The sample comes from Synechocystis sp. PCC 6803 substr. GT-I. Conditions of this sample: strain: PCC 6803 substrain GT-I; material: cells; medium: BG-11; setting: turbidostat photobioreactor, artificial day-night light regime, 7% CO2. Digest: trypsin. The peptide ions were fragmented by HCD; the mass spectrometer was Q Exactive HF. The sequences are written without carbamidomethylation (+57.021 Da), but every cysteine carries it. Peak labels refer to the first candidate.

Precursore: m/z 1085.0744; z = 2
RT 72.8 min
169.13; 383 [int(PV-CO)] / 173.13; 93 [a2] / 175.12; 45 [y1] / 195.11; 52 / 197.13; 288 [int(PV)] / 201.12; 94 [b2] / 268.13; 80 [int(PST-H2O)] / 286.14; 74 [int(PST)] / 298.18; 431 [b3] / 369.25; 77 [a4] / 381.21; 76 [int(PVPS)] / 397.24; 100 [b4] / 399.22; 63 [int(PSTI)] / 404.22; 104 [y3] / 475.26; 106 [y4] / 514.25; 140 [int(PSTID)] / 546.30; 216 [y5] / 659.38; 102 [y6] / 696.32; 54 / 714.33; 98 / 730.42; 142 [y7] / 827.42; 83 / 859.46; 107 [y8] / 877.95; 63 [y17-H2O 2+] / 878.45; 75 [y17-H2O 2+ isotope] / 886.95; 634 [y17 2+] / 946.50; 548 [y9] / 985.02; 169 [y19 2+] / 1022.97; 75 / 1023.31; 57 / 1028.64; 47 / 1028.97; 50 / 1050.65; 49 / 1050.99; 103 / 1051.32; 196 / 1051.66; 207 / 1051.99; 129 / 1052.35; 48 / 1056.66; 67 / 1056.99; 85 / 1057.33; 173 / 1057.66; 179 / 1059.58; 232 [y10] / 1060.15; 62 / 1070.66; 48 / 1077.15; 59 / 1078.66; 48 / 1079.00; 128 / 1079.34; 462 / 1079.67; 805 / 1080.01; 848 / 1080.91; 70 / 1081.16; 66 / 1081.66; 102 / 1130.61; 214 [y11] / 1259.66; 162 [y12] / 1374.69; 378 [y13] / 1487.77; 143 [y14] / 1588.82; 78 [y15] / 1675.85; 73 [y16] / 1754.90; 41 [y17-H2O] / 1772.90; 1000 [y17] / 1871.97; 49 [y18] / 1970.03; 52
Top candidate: SLPVPSTIDEAISEAIAATQR
How sure: 99%
Other possibilities: none found
Chemical formula: C93H157N25O34 | Monoisotopic mass: 2168.1325 Da | Mass error: +0.8 ppm | Intensity explained: 59% | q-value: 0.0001 | Protein match: Slr1702 protein (slr1702, P73200) | Residues: 2-22 | Protein's organism: Synechocystis sp. | Neutral mass: 2168.134 Da | Order not shown by the fragments: S1-L2, T19-Q20